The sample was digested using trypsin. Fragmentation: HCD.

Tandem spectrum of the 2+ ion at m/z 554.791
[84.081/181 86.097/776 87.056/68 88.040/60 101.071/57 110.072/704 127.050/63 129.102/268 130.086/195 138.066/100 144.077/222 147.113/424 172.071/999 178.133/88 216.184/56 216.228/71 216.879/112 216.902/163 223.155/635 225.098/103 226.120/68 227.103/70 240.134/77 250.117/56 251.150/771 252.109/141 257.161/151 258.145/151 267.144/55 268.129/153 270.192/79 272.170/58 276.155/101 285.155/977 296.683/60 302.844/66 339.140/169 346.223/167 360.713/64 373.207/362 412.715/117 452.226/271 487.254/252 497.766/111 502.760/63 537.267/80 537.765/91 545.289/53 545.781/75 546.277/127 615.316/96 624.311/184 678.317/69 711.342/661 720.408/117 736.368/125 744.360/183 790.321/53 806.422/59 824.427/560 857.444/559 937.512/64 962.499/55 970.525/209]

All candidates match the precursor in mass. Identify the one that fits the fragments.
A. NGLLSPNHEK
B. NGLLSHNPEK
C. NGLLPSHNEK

B: NGLLSHNPEK.

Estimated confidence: very strong
Identified fragments: b2 = 172.071 | b3 = 285.155 | imm(L/I) = 86.097 | imm(H) = 110.072 | y6 = 711.342 | y7 = 824.427 | y1 = 147.113 | y3 = 373.207 | int LSHN = 452.226 | y1-H2O = 129.102 | y4 = 487.254 | a2 = 144.077 | y1-NH3 = 130.086 | y5 = 624.311 | imm(K-NH3) = 84.081 | int SHN = 339.140 | b3-NH3 = 268.129 | a3 = 257.161 | y2-H2O = 258.145 | int HN = 252.109 | precursor-NH3^2 = 546.277 | b7 = 736.368 | y7^2 = 412.715 | y9^2 = 497.766 | int SH = 225.098 | y2 = 276.155 | precursor-H2O^2 = 545.781 | int PE = 227.103 | a1 = 87.056 | y8 = 937.512 | y7-H2O = 806.422 | b3-H2O = 267.144
Probably mixed in: HLLEQTNPR [z=2] - b2 = 251.150 | y2 = 272.170 | y5 = 615.316 | y6 = 744.360 | y7 = 857.444 | y8 = 970.525